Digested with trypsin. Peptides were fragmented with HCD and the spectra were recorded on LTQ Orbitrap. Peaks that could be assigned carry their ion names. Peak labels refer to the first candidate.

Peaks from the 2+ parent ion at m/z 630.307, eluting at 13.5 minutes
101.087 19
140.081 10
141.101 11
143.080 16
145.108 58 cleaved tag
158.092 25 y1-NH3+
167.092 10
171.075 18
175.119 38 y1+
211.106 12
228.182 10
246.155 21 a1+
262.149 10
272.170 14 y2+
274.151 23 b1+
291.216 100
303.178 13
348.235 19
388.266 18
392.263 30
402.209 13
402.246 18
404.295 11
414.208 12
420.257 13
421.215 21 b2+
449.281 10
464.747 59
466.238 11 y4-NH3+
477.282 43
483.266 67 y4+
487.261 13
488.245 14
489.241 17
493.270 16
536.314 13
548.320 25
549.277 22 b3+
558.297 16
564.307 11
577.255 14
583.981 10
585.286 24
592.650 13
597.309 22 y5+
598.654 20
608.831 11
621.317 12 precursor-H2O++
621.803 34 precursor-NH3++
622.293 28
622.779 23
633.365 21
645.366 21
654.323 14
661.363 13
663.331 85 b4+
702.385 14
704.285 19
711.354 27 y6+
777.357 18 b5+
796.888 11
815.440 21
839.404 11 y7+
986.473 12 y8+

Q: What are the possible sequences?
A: (itraq4)-EFQNNPNPR
Conf.: probable
Other possibilities: none

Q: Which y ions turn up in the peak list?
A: y1, y2, y4, y5, y6, y7 and y8.